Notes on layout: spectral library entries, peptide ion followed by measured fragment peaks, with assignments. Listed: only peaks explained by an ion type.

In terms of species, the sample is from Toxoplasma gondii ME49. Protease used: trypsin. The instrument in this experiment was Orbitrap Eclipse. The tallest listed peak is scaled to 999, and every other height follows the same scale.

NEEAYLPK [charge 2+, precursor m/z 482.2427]
84.04 | 152 = immonium E-H2O; 84.08 | 359 = immonium K-NH3; 86.10 | 620 = immonium L/I; 87.05 | 162 = a1; 102.05 | 201 = immonium E; 129.10 | 649 = y1-H2O; 130.09 | 97 = y1-NH3; 136.08 | 443 = immonium Y; 147.11 | 213 = y1; 216.10 | 217 = a2;
226.08 | 84 = b2-H2O; 226.16 | 133 = y2-H2O; 227.07 | 92 = b2-NH3; 244.09 | 97 = b2; 244.17 | 999 = y2; 357.25 | 218 = y3; 364.15 | 112 = internal EAY; 520.31 | 94 = y4; 591.35 | 241 = y5; 720.39 | 177 = y6
Assignment confidence: 0.99

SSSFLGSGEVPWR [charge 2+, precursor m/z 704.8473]
120.08 | 225 = immonium F; 145.06 | 157 = internal GS; 159.09 | 273 = immonium W; 175.12 | 121 = y1; 244.09 | 131 = b3-H2O; 391.16 | 70 = b4-H2O; 441.23 | 64 = y3-NH3; 458.25 | 235 = y3; 557.32 | 122 = y4; 743.38 | 144 = y6;
830.42 | 203 = y7; 869.42 | 63 = y8-H2O; 887.44 | 999 = y8; 1000.52 | 403 = y9; 1147.59 | 96 = y10
Assignment confidence: 0.99